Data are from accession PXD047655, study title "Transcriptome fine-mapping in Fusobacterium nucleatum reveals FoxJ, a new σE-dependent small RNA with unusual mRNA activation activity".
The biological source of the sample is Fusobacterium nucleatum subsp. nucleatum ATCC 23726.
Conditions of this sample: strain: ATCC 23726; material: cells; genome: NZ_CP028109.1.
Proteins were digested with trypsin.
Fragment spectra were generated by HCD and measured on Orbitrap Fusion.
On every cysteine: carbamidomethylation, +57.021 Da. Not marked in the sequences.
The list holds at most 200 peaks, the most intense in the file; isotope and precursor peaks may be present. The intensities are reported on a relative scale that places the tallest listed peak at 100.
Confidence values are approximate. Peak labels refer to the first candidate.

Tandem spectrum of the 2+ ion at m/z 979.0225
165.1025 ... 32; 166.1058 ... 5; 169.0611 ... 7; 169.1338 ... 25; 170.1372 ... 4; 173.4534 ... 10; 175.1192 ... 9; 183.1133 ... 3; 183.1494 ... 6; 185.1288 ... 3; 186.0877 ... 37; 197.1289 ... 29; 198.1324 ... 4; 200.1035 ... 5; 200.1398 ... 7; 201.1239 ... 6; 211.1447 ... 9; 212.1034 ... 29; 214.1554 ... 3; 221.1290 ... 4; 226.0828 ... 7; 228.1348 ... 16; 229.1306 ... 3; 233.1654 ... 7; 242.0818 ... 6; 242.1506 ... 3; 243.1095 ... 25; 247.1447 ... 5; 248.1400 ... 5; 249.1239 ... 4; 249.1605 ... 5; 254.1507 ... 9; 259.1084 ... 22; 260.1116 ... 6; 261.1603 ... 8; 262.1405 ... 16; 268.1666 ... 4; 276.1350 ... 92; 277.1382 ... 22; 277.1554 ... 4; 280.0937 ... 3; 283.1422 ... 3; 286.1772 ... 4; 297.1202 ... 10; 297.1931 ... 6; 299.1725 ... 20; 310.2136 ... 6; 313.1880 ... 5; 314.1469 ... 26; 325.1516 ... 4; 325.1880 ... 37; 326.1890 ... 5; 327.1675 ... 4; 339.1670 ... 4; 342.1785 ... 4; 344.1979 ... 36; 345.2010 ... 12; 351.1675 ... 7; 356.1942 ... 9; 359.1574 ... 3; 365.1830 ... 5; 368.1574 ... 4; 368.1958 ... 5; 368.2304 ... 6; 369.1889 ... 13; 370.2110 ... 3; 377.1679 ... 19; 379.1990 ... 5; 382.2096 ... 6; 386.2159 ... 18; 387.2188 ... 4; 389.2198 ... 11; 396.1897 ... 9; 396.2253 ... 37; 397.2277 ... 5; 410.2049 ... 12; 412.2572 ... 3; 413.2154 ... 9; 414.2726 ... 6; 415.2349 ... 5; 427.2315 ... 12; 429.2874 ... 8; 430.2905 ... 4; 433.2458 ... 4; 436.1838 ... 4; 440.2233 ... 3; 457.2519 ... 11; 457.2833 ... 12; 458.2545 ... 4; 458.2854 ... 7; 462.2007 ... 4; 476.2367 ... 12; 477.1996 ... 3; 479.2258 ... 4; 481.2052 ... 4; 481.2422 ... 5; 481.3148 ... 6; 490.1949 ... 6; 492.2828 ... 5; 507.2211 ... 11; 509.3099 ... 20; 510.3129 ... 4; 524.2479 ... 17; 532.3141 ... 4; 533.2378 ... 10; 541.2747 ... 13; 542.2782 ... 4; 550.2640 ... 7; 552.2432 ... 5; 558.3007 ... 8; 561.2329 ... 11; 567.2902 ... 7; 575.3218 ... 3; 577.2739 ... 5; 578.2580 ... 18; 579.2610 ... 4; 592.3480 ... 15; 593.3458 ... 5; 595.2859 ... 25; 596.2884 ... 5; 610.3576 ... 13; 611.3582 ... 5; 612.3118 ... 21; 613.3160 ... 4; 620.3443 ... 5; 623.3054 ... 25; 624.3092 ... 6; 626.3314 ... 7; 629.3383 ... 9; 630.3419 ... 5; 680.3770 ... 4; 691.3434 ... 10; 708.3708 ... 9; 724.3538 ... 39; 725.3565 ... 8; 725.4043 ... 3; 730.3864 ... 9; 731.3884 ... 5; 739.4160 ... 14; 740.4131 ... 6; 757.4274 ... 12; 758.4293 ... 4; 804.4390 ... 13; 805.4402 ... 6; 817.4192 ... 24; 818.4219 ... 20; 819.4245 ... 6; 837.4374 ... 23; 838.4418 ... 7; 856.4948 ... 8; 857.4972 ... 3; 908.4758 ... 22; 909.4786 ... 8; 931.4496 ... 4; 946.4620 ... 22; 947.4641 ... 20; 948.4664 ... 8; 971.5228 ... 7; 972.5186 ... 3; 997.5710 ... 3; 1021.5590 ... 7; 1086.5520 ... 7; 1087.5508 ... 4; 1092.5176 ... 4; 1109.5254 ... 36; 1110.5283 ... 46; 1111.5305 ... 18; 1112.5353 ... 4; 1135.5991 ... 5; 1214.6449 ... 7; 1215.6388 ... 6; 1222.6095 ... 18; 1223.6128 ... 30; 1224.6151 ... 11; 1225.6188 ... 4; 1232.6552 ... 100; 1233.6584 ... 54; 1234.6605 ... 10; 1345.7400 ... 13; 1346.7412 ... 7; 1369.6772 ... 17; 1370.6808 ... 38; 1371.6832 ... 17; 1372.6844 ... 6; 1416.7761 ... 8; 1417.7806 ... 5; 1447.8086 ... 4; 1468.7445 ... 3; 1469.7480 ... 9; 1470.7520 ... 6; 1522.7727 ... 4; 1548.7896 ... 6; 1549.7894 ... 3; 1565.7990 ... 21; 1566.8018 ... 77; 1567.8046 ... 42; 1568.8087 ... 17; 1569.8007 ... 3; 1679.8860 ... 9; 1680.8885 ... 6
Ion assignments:
y11	1232.66
y11 iso1	1233.66
y6	724.35
internal-IPN	325.19
internal-AIPN	396.23
b2	186.09
internal-NQA	314.15
b6-NH3	595.29
y5	623.31
y7	837.44
y8	908.48
b6	612.31
internal-PNIAL	509.31
b3	299.17
y3	377.17
b5-NH3	524.25
y2	262.14
b8-H2O	804.44
y12	1345.74
b5	541.27
internal-PNIALT	610.36
internal-LNQA	427.23
y4	476.24
y11 iso2	1234.66
b4	413.22
b4-NH3	396.19
b7-NH3	708.37
internal-LNQ	356.19
y8 iso1	909.48
y6 iso1	725.36
y13	1416.78
y9	1021.56
y12 iso1	1346.74
b2-NH3	169.06
y11-H2O	1214.64
y7 iso1	838.44
y5 iso1	624.31
y11-H2O iso1	1215.64
b8-H2O iso1	805.44
internal-AIPN iso1	397.23
y10	1135.60
internal-IPN iso1	326.19
b6-NH3 iso1	596.29
internal-QAI	313.19
y13 iso1	1417.78
internal-PNIALT iso1	611.36
b6 iso1	613.32
internal-NLN	342.18
internal-ALT	286.18
internal-ALT-H2O	268.17
b5 iso1	542.28
internal-ALTF	433.25
internal-PNIAL iso1	510.31
internal-NIAL	412.26
internal-FVDD	477.20
y3-H2O	359.16
Call: ANLNQAIPNIALTFVDDK
Match confidence: very high
Modifications: none
Chemical formula: C87H141N23O28
Theoretical neutral mass: 1956.0316 Da
Share of listed intensity explained: 35%
Protein: Outer membrane protein transport protein, Ompp1/FadL/TodX family (HMPREF0397_0080, D5RA45)
Residues: 83-100
Taxon: Fusobacterium nucleatum
Further peaks fit a co-eluting peptide: FQLPVFLYESTATAPNR, 2+, precursor 977.51. Ions: y1 175.12, b2 276.14, y3 386.22, b3 389.22, y4 457.25, y5 558.30, y6 629.34, y7 730.39, y8 817.42, y9 946.46, y10 1109.53, y11 1222.61, y12 1369.68, y13 1468.74, y14 1565.80, b14 1568.81